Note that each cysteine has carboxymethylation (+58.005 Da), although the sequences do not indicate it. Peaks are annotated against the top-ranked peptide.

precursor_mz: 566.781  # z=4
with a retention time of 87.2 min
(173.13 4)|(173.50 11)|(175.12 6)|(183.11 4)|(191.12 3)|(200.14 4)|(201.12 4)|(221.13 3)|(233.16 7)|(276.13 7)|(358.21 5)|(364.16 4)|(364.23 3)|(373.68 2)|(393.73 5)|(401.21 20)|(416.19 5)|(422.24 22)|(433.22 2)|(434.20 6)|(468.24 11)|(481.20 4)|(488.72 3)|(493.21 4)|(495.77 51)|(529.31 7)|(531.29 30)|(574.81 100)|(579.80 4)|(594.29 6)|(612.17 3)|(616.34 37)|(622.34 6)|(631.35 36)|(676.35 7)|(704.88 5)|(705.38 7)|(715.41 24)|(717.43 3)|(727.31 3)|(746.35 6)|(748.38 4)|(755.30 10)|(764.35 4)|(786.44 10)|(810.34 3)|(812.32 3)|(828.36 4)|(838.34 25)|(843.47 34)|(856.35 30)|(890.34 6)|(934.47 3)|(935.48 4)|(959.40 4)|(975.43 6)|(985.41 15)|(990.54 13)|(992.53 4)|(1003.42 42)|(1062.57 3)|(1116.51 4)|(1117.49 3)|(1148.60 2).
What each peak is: 173.13 = int. LS-CO; 175.12 = y1; 183.11 = int. LS-H2O; 201.12 = int. LS; 276.13 = int. AFG; 358.21 = y6²⁺; 364.23 = b3; 393.73 = y7²⁺; 401.21 = y3; 422.24 = y8²⁺; 481.20 = int. LHDD; 493.21 = b8-H2O²⁺; 495.77 = y9²⁺; 529.31 = y4; 531.29 = y10²⁺; 574.81 = y11²⁺; 594.29 = b5; 616.34 = y5; 622.34 = y12-H2O²⁺; 631.35 = y12²⁺; 704.88 = y13²⁺; 705.38 = y13²⁺+i; 715.41 = y6; 727.31 = a6; 755.30 = b6; 786.44 = y7; 828.36 = a7; 838.34 = b7-H2O; 843.47 = y8; 856.35 = b7; 975.43 = a8; 985.41 = b8-H2O; 990.54 = y9; 1003.42 = b8; 1116.51 = b9; 1148.60 = y11
Leading candidate: ILHDDCTFLSAFGAVSKPER 0.99
Mods: only the fixed ones; Chemical formula: C100H154N26O32S; Backbone bonds with an ion: 15 of 19; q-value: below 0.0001; Neutral mass: 2263.095 Da; Stretches of unproven order: I1-H3, P18-E19

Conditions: Sampled organism(s): Sus scrofa. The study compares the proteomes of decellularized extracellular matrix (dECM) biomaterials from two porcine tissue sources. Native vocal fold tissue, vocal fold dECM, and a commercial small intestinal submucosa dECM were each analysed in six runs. Conditions of this sample: material: vocal fold; treatment: decellularized. Digestion of the proteins employed trypsin. Acquisition was done on Orbitrap Fusion.